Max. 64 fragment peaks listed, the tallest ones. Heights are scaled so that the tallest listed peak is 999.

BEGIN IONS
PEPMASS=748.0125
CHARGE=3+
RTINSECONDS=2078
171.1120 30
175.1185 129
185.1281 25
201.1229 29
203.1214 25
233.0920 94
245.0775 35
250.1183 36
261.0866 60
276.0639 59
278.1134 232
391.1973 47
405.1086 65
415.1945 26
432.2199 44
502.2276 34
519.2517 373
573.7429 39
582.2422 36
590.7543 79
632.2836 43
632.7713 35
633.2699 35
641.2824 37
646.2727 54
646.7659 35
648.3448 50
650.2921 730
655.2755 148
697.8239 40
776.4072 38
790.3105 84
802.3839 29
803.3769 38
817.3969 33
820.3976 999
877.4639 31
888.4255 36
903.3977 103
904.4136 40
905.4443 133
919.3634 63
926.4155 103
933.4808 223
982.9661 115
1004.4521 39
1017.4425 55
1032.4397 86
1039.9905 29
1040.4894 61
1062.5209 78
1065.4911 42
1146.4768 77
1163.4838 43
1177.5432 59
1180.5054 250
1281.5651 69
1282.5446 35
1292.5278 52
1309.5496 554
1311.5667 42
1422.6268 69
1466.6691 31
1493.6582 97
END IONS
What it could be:
1) YNLTRQEC[+57.0215]DEIAVMSQER (confidence 0.99)
PTMs: carbamidomethylation on C8 | Elemental formula: C91H148N28O34S2 | Bonds covered: 15 of 17 | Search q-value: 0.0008 | Protein's organism: Pseudoramibacter alactolyticus | Neutral mass: 2241.016 Da | Stretches of unproven order: T4-R5, Q16-E17
Assignments: 171.1120 = int. AV; 175.1185 = y1; 185.1281 = int. IA; 245.0775 = int. DE; 250.1183 = a2; 261.0866 = b2-NH3; 276.0639 = int. C[+57.0215]D; 278.1134 = b2; 391.1973 = b3; 405.1086 = int. EC[+57.0215]D; 415.1945 = y3-NH3; 432.2199 = y3; 502.2276 = y4-NH3; 519.2517 = y4; 582.2422 = b9-NH3^2; 590.7543 = b9^2; 632.2836 = y5-H2O; 633.2699 = y5-NH3; 646.2727 = b10-H2O^2; 646.7659 = b10-NH3^2; 648.3448 = b5; 650.2921 = y5; 655.2755 = b10^2; 776.4072 = b6; 802.3839 = y7-H2O; 803.3769 = y7-NH3; 820.3976 = y7; 888.4255 = b7-NH3; 905.4443 = b7; 926.4155 = y15^2; 933.4808 = y8; 982.9661 = y16^2; 1039.9905 = y17^2; 1040.4894 = y17^2 isotope; 1062.5209 = y9; 1065.4911 = b8; 1163.4838 = b9-NH3; 1177.5432 = y10; 1180.5054 = b9; 1292.5278 = b10-NH3; 1309.5496 = b10; 1422.6268 = b11; 1493.6582 = b12

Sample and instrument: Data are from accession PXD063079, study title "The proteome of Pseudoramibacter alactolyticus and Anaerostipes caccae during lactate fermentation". The study's record names Anaerostipes caccae and Pseudoramibacter alactolyticus. The sample: material: cells; time: mid-exponential phase. The enzyme used for digestion was trypsin. Spectra were acquired by HCD fragmentation; the instrument was Q Exactive.